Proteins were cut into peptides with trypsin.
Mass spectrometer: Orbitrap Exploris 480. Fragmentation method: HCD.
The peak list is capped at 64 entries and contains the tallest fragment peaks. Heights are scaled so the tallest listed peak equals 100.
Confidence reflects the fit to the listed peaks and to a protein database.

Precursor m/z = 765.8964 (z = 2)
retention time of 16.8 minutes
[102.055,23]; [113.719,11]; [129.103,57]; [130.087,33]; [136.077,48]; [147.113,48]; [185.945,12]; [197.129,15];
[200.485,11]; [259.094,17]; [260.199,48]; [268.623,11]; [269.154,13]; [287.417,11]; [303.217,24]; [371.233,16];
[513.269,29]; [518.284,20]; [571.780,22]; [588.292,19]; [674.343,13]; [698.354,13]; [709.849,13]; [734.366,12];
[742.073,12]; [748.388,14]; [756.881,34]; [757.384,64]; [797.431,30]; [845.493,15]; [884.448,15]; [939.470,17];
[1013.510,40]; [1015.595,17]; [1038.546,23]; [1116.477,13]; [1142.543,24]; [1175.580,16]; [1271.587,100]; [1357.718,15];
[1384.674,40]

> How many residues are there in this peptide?
Residue count: 13.

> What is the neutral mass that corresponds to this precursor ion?
M = (m/z − 1.00728) × 2 = 1529.778 Da.

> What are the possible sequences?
{"RNLAENVSEEELK": 0.99}

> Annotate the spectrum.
{"b11": 1271.587, "parent-NH3 2+": 757.384, "y1-H2O": 129.103, "y1": 147.113, "y2": 260.199, "b9": 1013.510, "b12": 1384.674, "parent-H2O 2+": 756.881, "y1-NH3": 130.087, "b7": 797.431, "b10": 1142.543, "imm(E)": 102.055, "b10 2+": 571.780, "y4": 518.284, "internal-EE": 259.094, "y3-H2O": 371.233, "b8": 884.448, "b6": 698.354, "y6": 734.366}

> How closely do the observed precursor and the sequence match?
Calculated m/z: 765.8916; error: +6.3 ppm.

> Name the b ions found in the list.
b6, b7, b8, b9, b10, b11 and b12.

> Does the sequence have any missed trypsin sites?
missed=1; after R1.